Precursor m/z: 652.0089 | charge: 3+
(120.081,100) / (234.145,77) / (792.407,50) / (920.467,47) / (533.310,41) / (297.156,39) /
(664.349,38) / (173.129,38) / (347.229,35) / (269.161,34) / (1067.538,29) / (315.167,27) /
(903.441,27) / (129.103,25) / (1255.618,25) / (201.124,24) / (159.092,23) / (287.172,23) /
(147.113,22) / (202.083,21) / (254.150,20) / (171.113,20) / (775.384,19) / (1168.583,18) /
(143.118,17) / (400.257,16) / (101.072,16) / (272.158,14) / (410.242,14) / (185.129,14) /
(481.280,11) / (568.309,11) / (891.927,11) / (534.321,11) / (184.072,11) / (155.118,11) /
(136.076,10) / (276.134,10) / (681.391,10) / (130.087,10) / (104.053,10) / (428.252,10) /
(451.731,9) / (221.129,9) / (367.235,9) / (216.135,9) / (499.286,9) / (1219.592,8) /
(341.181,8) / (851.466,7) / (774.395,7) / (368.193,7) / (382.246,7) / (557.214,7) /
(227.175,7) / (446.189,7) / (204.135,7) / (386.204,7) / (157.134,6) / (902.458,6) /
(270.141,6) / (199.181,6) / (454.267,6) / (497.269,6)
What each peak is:
y1	147.113
y2	234.145
y3	347.229
y4	533.310
y5	664.349
y6	792.407
y7	920.467
y8	1067.538
y9	1168.583
y10	1255.618
b3	202.083
b4	315.167
b5	428.252
b6	499.286
y1-H2O	129.103
y1-NH3	130.087
y2-H2O	216.135
y6-H2O	774.395
y6-NH3	775.384
y7-H2O	902.458
y7-NH3	903.441
y7-H2O^2	451.731
b3-H2O	184.072
b4-H2O	297.156
b5-H2O	410.242
b6-H2O	481.280
b7-H2O	568.309
b8-H2O	681.391
a4	287.172
a5	400.257
int. LA-CO	157.134
int. SI-CO	173.129
int. LA	185.129
int. IL-CO	199.181
int. SI	201.124
int. IL	227.175
int. LAS-H2O	254.150
int. LAS	272.158
int. FQ	276.134
int. QMW	446.189
Imm-Q	101.072
Imm-M	104.053
Imm-F	120.081
Imm-W	159.092
Possible identities:
#1 GGSILASLSTFQQMWISK [99%]
Mods: none; Chemical formula: C88H140N22O26S; Intensity explained: 83%; Backbone bonds with an ion: 14 of 17; Order taken from the database: G1-S3, S7-L8

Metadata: Organism of origin: Homo sapiens. Experimental condition: extract: K-GG peptide immunoprecipitation. Fragmented by HCD.